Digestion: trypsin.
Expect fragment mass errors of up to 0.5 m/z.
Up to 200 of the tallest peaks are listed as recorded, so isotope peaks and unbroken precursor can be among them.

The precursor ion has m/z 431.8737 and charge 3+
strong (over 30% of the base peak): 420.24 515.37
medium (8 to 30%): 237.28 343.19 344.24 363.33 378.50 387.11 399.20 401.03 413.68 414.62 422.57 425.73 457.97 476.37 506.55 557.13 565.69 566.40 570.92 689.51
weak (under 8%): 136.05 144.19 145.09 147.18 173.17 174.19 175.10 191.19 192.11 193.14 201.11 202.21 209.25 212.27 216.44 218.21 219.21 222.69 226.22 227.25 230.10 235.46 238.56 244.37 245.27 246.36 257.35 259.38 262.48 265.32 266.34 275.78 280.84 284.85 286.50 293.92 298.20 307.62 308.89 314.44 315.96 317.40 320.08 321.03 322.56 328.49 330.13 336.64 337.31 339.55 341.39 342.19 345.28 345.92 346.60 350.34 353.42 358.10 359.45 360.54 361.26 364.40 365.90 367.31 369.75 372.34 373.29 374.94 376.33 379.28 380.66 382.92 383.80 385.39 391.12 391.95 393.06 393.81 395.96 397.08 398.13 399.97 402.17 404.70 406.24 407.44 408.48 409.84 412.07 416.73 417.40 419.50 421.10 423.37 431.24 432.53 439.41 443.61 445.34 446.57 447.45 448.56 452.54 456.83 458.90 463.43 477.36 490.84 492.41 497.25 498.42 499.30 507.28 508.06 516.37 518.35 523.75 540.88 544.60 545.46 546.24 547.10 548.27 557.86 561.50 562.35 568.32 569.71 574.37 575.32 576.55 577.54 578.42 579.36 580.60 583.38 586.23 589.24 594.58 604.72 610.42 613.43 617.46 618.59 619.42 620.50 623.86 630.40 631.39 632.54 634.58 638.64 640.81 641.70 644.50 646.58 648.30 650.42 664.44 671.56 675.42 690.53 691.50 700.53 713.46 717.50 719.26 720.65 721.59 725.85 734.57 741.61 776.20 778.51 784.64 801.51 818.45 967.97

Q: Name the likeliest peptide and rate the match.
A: YTNHNSTITDK 0.99

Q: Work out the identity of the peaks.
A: 363.33 y3+, 364.40 y3+ iso1, 401.03 b7-H2O++ or b7-NH3++, 476.37 y4+, 477.36 y4+ iso1, 515.37 y9++, 664.44 y6+, 818.45 b7+

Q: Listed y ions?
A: y3, y4, y6 and y9.

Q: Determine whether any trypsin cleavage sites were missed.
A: Missed cleavages: none.

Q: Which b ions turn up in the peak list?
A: b7.

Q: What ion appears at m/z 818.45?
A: Peak m/z 818.45 -> b7+: the first 7 residues (YTNHNST), charge 1+.